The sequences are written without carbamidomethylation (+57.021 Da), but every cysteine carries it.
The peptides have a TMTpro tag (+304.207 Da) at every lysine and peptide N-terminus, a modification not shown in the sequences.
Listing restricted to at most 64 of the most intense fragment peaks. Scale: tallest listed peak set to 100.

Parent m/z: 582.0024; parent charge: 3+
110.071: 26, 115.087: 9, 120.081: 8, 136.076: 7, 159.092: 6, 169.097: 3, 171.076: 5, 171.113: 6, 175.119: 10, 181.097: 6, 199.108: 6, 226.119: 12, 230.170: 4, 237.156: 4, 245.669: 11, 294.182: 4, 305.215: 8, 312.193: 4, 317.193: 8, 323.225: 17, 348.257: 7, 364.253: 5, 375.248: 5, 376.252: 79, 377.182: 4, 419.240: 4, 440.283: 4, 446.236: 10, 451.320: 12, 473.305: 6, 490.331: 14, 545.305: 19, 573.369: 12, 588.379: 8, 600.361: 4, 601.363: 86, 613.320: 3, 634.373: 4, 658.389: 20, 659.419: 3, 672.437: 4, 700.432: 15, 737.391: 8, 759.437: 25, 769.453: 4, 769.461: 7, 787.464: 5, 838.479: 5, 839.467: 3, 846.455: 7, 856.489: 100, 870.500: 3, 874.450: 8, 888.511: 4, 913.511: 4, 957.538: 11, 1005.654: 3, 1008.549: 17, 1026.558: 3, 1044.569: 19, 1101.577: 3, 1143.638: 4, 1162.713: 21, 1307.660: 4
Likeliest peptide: APQVSTPTLVEAAR (secure, 99%)
Modifications: only the fixed ones
Theoretical neutral mass: 1742.9851 Da
Mass error: +0.1 ppm
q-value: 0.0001
Observed mass: 1742.985 Da
Ion assignments:
171.113,internal-TP-CO
175.119,y(1)
181.097,internal-TP-H2O
199.108,internal-TP
226.119,internal-PQ
294.182,internal-PTL-H2O
305.215,whole tag
312.193,internal-PTL
317.193,y(3)
348.257,a(1)
376.252,b(1)
446.236,y(4)
473.305,b(2)
545.305,y(5)
573.369,a(3)
601.363,b(3)
658.389,y(6)
672.437,a(4)
700.432,b(4)
759.437,y(7)
769.453,b(5)-H2O
787.464,b(5)
838.479,y(8)-H2O
839.467,y(8)-NH3
856.489,y(8)
870.500,b(6)-H2O
888.511,b(6)
957.538,y(9)
1026.558,y(10)-H2O
1044.569,y(10)
1143.638,y(11)

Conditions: Species of origin: Rattus norvegicus. Experimental condition: material: hippocampus; time: aged (70 weeks old at start); tmt mix: ethanol gavage and water gavage rats; fraction: 3. Protein digestion was performed with trypsin. Acquisition was done on Q Exactive HF.